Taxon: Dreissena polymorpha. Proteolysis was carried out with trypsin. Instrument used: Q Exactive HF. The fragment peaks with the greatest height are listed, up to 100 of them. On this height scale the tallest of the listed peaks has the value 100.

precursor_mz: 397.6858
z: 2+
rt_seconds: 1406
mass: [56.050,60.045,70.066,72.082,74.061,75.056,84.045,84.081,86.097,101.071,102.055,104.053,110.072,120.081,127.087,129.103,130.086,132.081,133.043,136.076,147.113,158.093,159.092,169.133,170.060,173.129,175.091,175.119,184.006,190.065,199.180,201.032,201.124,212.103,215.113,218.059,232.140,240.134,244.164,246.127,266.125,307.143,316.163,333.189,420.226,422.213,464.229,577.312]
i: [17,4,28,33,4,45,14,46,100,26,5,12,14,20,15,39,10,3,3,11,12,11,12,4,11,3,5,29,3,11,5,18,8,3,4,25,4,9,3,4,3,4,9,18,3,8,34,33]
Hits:
* GC[Carbamidomethyl]LMTGR: confident, 98%
Molecular formula: C30H55N11O10S2 | Calculated monoisotopic mass: 793.3575 Da | Precursor mass error: -0.5 ppm | Matched intensity: 40% | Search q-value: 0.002 | Protein match: Sulfatase N-terminal domain-containing protein (DPMN_031888, A0A9D4M5H1) | Order taken from the database: G1-C2
Peak labels:
m/z 74.061: immonium T
m/z 86.097: immonium L/I
m/z 104.053: immonium M
m/z 133.043: immonium C(cam)
m/z 158.093: y_1-NH3
m/z 175.119: y_1
m/z 190.065: a_2
m/z 215.113: y_2-NH3
m/z 218.059: b_2
m/z 232.140: y_2
m/z 316.163: y_3-NH3
m/z 333.189: y_3
m/z 464.229: y_4
m/z 577.312: y_5